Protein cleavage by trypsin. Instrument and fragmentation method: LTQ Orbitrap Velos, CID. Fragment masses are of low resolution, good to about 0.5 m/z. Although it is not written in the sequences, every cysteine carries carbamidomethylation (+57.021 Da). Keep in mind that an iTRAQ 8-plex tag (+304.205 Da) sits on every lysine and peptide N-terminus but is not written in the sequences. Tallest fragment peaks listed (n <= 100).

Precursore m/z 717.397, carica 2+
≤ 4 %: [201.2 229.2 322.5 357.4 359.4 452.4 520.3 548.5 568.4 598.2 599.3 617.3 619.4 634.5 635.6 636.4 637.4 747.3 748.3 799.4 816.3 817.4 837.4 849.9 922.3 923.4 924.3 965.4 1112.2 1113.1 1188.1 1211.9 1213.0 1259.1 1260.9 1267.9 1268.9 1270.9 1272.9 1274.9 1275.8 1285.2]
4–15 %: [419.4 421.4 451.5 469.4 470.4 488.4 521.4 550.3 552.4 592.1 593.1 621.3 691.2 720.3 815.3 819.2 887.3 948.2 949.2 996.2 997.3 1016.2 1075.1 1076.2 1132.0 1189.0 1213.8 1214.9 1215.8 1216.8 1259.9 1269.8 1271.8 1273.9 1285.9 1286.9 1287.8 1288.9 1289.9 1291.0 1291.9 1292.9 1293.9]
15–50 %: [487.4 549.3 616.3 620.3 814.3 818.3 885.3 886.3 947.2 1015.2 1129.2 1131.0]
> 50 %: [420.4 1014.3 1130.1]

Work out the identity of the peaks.
487.4 y4+, 616.3 y5+, 814.3 y7+, 885.3 y8+, 1014.3 y9+, 420.4 b1+, 549.3 b2+, 620.3 b3+, 818.3 b5+, 947.2 b6+, 598.2 y5-H2O+, 996.2 y9-H2O+, 592.1 a3+, 691.2 a4+, 421.4 b1+ iso1, 488.4 y4+ iso1, 550.3 b2+ iso1, 617.3 y5+ iso1, 621.3 b3+ iso1, 815.3 y7+ iso1, 819.2 b5+ iso1, 886.3 y8+ iso1, 948.2 b6+ iso1, 1015.2 y9+ iso1

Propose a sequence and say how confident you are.
DEAVVEQIAR
Confidence: very strong, 99%

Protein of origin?
Myb-binding protein 1A (Mybbp1a, O35821, Rattus norvegicus), residues 466 to 475.

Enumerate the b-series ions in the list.
b1, b2, b3, b5 and b6.